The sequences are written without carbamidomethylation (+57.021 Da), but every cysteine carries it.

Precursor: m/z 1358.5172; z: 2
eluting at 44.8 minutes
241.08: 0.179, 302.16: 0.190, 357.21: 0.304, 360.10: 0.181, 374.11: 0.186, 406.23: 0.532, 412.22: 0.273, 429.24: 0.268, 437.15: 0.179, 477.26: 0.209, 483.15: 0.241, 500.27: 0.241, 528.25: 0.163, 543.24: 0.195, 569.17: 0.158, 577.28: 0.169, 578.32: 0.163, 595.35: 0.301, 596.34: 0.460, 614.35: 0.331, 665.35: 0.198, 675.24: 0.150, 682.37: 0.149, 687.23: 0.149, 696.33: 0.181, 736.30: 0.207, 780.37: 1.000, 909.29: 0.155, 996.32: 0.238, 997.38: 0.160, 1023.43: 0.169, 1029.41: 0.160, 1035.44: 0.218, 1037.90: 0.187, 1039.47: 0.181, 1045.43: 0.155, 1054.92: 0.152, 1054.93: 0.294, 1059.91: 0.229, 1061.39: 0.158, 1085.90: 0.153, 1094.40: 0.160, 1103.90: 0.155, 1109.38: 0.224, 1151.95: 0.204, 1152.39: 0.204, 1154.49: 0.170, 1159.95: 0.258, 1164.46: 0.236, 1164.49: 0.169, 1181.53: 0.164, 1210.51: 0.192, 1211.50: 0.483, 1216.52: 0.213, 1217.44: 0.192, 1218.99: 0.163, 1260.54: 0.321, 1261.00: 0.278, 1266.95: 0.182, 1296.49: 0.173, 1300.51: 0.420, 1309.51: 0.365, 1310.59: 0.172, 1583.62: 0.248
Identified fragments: 406.23: y4 | 477.26: y5 | 578.32: y6 | 665.35: y7 | 780.37: y8 | 1210.51: y12 | 1583.62: y15 | 1152.39: y21^2+ | 500.27: b5 | 1059.91: y20-H3PO4^2+ | 1159.95: y22-H3PO4^2+ | 595.35: b6-H2O | 682.37: b7-H3PO4 | 1035.44: b10-H3PO4 | 1164.49: b11-H3PO4 | 1309.51: prec-H3PO4^2+ | 429.24: internal LDIS
Potential peptides:
  ALDISLS(+79.97)S(+79.97)GEEDEGDEEDSTAGTTK [70%]
  ALDIS(+79.97)LSS(+79.97)GEEDEGDEEDSTAGTTK [15%]
  ALDIS(+79.97)LS(+79.97)SGEEDEGDEEDSTAGTTK [10%]
These differ only in where the modification sits.

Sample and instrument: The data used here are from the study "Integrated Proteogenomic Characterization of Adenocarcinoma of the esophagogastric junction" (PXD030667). The sample analysed here came from Homo sapiens. The protease here was trypsin. Mass spectrometer: autoflex.